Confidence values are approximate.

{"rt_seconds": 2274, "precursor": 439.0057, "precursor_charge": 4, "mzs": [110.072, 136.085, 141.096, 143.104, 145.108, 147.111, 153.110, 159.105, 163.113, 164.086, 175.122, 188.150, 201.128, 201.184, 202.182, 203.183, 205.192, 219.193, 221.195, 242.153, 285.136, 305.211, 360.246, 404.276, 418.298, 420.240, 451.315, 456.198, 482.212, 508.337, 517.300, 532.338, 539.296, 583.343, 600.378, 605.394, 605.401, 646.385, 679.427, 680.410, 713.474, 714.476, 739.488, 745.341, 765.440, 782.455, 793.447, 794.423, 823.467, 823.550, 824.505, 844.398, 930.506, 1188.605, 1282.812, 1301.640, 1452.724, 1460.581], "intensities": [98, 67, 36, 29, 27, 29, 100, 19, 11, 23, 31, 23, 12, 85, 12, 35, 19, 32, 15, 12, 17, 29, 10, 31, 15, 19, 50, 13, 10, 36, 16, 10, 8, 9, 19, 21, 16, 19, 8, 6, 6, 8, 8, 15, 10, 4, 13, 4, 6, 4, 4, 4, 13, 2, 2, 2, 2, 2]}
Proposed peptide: [iTRAQ8plex]-VAGNFHFAPGK[iTRAQ8plex]
Confidence in the match: very high, 99%
Also possible: none
Modifications: an iTRAQ 8-plex tag on the N-terminus and an iTRAQ 8-plex tag on K11; Monoisotopic mass: 1751.9932 Da; Precursor error: +0.3 ppm; Intensity explained: 29%; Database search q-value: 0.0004; Source protein: Endoplasmic reticulum-Golgi intermediate compartment protein 3 (ERGIC3, Q9Y282); Residues: 210-220; Observed mass: 1751.994 Da; Residues whose order the peaks leave open: A2-G3
Ion assignments:
451.315: y1
508.337: y2
605.394: y3
404.276: b1
532.338: b3
646.385: b4
793.447: b5
930.506: b6
539.296: b7 2+
456.198: int(GNFH)
110.072: immonium H
305.211: whole tag

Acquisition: Taxon: Homo sapiens. Conditions of this sample: strain: Calu-3; material: cells. Digestion was done with trypsin. Data acquired on TripleTOF 5600.